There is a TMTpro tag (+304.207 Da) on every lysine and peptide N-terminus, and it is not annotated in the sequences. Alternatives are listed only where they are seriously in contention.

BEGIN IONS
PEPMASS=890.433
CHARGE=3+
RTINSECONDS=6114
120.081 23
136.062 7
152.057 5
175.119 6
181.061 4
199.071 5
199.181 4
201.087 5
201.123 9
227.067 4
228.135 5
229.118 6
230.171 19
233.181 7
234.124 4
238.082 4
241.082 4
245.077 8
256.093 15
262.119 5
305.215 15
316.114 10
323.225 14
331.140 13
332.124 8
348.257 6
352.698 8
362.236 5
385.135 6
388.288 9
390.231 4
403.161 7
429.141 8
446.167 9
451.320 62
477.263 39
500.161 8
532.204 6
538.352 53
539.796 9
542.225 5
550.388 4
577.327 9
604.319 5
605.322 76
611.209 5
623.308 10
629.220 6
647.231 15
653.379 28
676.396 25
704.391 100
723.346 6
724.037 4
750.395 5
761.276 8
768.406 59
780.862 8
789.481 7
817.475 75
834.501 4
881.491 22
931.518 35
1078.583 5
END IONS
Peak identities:
120.081  immonium F
201.087  internal-AE
201.123  internal-DL-CO
227.067  internal-ED-H2O
228.135  internal-QV
229.118  internal-DL
234.124  internal-NF-CO
245.077  internal-ED
262.119  internal-NF
305.215  whole tag
316.114  internal-DAE
362.236  b1+
451.320  y1+
477.263  b2+
538.352  y2+
577.327  a3+
605.322  b3+
653.379  y3+
676.396  a4+
704.391  b4+
750.395  y4-H2O+
768.406  y4+
789.481  a5+
817.475  b5+
881.491  y5+
931.518  b6+
1078.583  b7+
Possible identities:
- GDQVLNFS[Phospho]DAEDLIDDSK [0.99]
Intensity explained: 72%; From protein: Microspherule protein 1 (Mcrs1, Q99L90); Protein positions: 275-292; Neutral mass: 2668.277 Da

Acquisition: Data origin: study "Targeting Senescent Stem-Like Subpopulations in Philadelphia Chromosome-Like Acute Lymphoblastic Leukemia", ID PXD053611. The sample comes from Mus musculus. Experimental condition: run type: fraction series; material: leukemia cells from xenograft; health: CRLF2-rearranged Ph-like B-cell acute lymphoblastic leukemia; treatment: ruxolitinib in vivo; extract: TiO2 phosphopeptide enrichment; mixed channels: ruxolitinib 0, 3, 7, 28, 56 days in two xenograft models; fraction: 9. Protease for the digest: trypsin. Fragment spectra were generated by HCD and measured on Q Exactive HF.